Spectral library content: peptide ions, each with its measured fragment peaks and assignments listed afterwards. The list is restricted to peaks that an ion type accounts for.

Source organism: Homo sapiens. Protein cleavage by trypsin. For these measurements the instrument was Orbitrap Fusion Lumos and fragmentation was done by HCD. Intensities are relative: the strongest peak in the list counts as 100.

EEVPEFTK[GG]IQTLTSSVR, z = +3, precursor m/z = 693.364
175.119[11%] <y1>
199.107[10%] <internal PE-CO>
227.102[23%] <internal PE>
231.097[21%] <a2>
241.082[27%] <b2-H2O>
259.093[85%] <b2>
340.151[11%] <b3-H2O>
374.171[19%] <internal PEF>
448.251[19%] <y4>
549.301[59%] <y5>
662.385[29%] <y6>
717.360[22%] <internal PEFTK[GG]>
747.918[8%] <y12++>
763.432[62%] <y7>
830.442[23%] <internal PEFTK[GG]I>
851.966[11%] <y14-H2O++>
852.460[24%] <y14-NH3++>
860.967[100%] <y14++>
891.491[64%] <y8>
910.502[8%] <y15++>
911.006[11%] <y15++ isotope>
1004.574[38%] <y9>
1246.711[11%] <y10>
1347.759[14%] <y11>
1494.834[9%] <y12>
Confidence: confident